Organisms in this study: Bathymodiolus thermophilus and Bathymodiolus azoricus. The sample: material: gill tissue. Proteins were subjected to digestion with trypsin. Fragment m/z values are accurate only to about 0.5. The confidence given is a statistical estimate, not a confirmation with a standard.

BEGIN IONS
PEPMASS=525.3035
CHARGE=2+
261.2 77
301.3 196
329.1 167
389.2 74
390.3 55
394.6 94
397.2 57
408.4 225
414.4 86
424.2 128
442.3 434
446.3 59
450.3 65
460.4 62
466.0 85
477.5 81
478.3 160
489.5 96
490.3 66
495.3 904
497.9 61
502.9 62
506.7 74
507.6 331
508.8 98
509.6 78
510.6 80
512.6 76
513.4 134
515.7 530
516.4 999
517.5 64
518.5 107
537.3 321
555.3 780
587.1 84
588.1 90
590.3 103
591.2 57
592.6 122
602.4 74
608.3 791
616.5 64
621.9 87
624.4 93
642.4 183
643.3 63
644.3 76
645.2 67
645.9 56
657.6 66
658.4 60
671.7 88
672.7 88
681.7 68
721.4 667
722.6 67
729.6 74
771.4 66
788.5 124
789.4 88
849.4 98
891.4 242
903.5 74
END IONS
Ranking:
1. ASGLLLSFNK, probability 0.99
Modifications: none | Molecular formula: C48H80N12O14 | Calculated mass: 1048.5917 Da | Precursor mass error: +0.7 ppm | Bonds covered: 7 of 9 | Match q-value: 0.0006 | Measured neutral mass: 1048.592 Da | Residues the ladder does not order: A1-S2, G3-L4
Assigned peaks: y2 +NK 261.2; y4 +SF 495.3; y5 +L 608.3; y6 +L 721.4; y8 +GL 891.4; y8^2+ 446.3; b4 329.1; b5 +L 442.3; b6 +L 555.3; b7 +S 642.4; b9 +FN 903.5; y4-NH3 478.3; y5-H2O 590.3; b5-H2O 424.2; b6-H2O 537.3; b7-H2O 624.4; b8-H2O 771.4; a4 301.3; parent-H2O^2+ 516.4; b7 isotope 643.3; y6 isotope 722.6